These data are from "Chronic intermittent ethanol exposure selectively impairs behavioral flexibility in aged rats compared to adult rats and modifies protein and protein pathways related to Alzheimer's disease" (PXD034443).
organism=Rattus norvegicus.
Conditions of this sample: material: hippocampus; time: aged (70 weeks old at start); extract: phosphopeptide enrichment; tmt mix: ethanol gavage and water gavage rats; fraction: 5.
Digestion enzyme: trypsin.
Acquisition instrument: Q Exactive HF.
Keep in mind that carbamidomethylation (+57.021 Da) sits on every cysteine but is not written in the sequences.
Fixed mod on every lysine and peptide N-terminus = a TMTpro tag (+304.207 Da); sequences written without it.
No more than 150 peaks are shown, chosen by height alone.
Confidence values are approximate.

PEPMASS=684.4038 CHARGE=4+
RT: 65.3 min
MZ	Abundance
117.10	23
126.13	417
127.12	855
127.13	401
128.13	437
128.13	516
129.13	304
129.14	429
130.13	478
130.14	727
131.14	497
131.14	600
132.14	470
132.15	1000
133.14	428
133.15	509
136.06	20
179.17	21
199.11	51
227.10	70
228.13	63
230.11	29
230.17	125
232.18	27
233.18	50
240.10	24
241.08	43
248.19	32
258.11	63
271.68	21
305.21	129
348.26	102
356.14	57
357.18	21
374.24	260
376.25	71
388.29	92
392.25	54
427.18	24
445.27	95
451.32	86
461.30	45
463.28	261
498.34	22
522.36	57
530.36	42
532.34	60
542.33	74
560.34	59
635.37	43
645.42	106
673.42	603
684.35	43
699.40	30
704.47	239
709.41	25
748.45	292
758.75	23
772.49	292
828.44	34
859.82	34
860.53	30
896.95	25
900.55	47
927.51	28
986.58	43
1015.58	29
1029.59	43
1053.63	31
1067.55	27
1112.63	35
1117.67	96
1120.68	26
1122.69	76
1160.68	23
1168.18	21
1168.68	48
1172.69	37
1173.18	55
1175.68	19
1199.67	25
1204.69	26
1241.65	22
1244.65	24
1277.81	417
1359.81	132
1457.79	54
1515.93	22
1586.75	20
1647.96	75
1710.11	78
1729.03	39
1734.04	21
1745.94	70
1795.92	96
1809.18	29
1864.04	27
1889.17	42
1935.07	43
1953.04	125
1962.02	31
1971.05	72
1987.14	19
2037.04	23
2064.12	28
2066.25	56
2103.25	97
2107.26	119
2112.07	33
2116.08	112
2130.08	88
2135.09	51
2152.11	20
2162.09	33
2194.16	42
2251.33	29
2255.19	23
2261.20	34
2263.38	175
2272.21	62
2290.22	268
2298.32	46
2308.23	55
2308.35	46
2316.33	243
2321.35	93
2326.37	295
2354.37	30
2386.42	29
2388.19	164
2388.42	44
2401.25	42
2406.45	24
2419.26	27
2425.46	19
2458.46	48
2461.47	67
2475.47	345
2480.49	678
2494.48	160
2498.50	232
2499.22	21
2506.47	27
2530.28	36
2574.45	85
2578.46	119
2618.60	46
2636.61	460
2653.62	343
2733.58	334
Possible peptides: {"S[Phospho]PVEEVKPKPEAK": 0.90}
Elemental formula: C96[13C]28H209N20[15N]8O36P
Calculated monoisotopic mass: 2733.5824 Da
Precursor mass error: +1.3 ppm
Cleavages seen: 7 of 12
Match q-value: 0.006
Protein match: Neurofilament medium polypeptide (Nefm, P12839)
Position in protein: 609-621
Species: Rattus norvegicus
Precursor neutral mass: 2733.586 Da
Fragment ions: [(451.32, "y1"), (522.36, "y2"), (748.45, "y4"), (1277.81, "y6"), (1710.11, "y7"), (1809.18, "y8"), (2263.38, "y12"), (1457.79, "b7"), (1987.14, "b9"), (699.40, "b4-H3PO4"), (828.44, "b5-H3PO4"), (927.51, "b6-H3PO4"), (1359.81, "b7-H3PO4"), (1889.17, "b9-H3PO4"), (305.21, "cleaved tag"), (126.13, "reporter ion"), (127.12, "reporter ion"), (127.13, "reporter ion"), (128.13, "reporter ion"), (128.13, "reporter ion"), (129.13, "reporter ion"), (129.14, "reporter ion"), (130.13, "reporter ion"), (130.14, "reporter ion"), (131.14, "reporter ion"), (131.14, "reporter ion"), (132.14, "reporter ion"), (132.15, "reporter ion"), (133.14, "reporter ion"), (133.15, "reporter ion")]